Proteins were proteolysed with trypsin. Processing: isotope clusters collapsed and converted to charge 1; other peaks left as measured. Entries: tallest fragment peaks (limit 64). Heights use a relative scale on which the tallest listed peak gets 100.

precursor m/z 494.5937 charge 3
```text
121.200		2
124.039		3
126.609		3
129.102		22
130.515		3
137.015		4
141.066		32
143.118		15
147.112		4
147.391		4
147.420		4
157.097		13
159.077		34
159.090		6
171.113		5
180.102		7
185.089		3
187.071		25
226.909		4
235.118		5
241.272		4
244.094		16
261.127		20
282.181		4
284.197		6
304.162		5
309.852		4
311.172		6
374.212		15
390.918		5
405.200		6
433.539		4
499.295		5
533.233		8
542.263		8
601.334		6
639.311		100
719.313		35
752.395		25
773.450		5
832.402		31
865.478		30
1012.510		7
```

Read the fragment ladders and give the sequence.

Given a precursor m/z of 494.5937 and a charge of 3+, the neutral mass equals 1480.759 Da.

y ions: C-terminus first, starting mass water plus a proton (19.018):
y1 147.112: +128.094 = K
y3 405.200: +258.088 = a mass that would fit E + E
y4 542.263: +137.063 = H
y5 639.311: +97.048 = P
y6 752.395: +113.084 = L/I
y7 865.478: +113.083 = L/I
y8 1012.510: +147.032 = M(+15.99)
The gap from the last y ion to the whole peptide (MH+) is 469.26, which corresponds to a gap of unknown composition

b series from the N-terminal end, starting value H+ (1.007):
b? 187.071: +186.064 = possibly W, or A + D, or E + G (order not shown)
b? 244.094: +57.023 = G

Across the two ladders, b 244.094 to the complement of y 1012.510: 226.17 = a mass that would fit L/I + L/I

Partial sequence: [gap 186.064]G[gap 226.17]M[Oxidation]LLPH[gap 258.088]K. L = Leu or Ile.

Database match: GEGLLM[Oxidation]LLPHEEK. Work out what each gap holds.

186.064 Da is GE, whose residues add up to 186.064.
226.17 Da is LL, whose residues add up to 226.168.
258.088 Da is EE, whose residues add up to 258.085.
Total: 1480.760 Da calculated, 1480.759 Da from the precursor.

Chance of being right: 99%
Fragment matches: {"y1-18": 129.102, "GL-28 internal": 143.118, "y1": 147.112, "a2": 159.077, "GL internal": 171.113, "b2": 187.071, "PH internal": 235.118, "b3": 244.094, "LM[Oxidation] internal": 261.127, "GLL internal": 284.197, "LLM[Oxidation] internal": 374.212, "y3": 405.200, "y4": 542.263, "y5": 639.311, "y6": 752.395, "y7": 865.478, "y8": 1012.510}